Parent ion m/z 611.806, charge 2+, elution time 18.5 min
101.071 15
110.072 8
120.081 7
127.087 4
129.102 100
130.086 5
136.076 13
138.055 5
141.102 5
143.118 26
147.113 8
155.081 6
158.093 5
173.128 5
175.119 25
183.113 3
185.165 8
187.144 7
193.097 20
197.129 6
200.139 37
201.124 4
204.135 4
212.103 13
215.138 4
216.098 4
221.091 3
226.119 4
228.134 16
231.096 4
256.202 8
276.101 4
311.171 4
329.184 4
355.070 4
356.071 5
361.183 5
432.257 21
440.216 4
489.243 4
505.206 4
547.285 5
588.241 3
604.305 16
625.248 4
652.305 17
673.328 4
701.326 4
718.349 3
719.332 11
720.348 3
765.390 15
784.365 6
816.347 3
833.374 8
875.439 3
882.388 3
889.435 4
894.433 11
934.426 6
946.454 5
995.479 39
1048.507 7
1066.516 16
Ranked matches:
  [Carbamidomethyl]-VATEIYQGER (prob. 80%)
Observed mass: 1221.597 Da
Peak labels:
mz,ion
175.119,y1
361.183,y3
489.243,y4
652.305,y5
765.390,y6
894.433,y7
995.479,y8
1066.516,y9
228.134,b2
329.184,b3
158.093,y1-NH3
311.171,b3-H2O
440.216,b4-H2O
129.102,a1
200.139,a2
231.096,internal TE
101.071,imm Q
136.076,imm Y

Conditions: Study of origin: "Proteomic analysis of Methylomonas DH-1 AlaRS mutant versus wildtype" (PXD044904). Biological source: Methylomonas sp. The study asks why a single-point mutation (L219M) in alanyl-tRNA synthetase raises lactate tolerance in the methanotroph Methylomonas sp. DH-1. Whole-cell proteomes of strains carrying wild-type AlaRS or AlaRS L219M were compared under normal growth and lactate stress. Recorded for this sample: strain: DH-1; material: cells; medium: nitrate mineral salts medium with 20% methane. Protease used: trypsin. MS/MS on Q Exactive Plus, fragmentation by HCD.